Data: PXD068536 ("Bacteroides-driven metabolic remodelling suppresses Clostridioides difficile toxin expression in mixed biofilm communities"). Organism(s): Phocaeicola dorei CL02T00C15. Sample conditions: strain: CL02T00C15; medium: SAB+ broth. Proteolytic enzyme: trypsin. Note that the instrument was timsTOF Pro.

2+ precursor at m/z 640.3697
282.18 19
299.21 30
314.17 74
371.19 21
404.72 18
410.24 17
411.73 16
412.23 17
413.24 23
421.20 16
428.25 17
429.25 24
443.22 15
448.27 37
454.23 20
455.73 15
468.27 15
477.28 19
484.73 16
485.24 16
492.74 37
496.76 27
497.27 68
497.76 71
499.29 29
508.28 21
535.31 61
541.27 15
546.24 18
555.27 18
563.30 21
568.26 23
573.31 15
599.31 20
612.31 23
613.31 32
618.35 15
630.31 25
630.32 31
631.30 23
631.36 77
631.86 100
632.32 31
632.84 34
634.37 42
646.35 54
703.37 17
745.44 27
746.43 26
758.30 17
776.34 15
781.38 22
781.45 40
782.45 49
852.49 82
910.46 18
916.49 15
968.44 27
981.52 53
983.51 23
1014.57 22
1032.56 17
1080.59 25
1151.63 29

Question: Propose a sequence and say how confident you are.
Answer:
  KAVEAFVSTVTK, probability 0.99

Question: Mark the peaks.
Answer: 631.86 precursor-NH3 2+, 852.49 y8, 631.36 precursor-H2O 2+, 535.31 y5, 646.35 b6, 981.52 y9, 634.37 y6, 781.45 y7, 448.27 y4, 299.21 b3, 1151.63 y11, 499.29 b5, 745.44 b7, 1080.59 y10, 1014.57 b10-H2O, 371.19 internal AVEA, 508.28 b10-NH3 2+, 282.18 b3-NH3, 410.24 b4-H2O, 1032.56 b10, 428.25 b4, 916.49 b9-NH3

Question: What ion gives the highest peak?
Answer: It is precursor-NH3 2+ at m/z 631.86: the whole peptide after loss of ammonia.

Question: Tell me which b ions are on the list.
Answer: b3, b4, b5, b6, b7 and b10.